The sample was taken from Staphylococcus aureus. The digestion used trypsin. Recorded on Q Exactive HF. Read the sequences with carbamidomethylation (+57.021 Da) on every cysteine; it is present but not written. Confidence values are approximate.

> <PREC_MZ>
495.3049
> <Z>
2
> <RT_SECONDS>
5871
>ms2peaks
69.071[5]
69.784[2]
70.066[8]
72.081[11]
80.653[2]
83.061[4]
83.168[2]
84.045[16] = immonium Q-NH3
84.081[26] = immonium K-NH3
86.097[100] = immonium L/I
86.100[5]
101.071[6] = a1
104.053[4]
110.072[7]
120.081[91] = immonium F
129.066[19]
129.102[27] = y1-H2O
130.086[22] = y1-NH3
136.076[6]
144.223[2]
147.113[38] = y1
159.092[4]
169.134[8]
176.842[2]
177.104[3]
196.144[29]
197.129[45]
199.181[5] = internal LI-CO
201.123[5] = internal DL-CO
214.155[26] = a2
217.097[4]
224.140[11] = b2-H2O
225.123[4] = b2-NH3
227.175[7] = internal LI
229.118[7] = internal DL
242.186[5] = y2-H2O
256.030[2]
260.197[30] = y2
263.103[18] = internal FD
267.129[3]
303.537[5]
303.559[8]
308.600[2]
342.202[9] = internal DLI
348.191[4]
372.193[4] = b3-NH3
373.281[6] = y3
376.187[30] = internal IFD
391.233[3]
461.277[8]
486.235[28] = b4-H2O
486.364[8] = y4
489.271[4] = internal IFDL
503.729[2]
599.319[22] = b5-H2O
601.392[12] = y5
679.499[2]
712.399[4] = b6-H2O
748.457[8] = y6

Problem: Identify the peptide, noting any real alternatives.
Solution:
- QIFDLILK (prob. 99%)

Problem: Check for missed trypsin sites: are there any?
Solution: No.

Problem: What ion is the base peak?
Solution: For m/z 86.097, the assignment is immonium L/I: the immonium ion of leucine or isoleucine.

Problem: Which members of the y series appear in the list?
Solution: y1, y2, y3, y4, y5 and y6.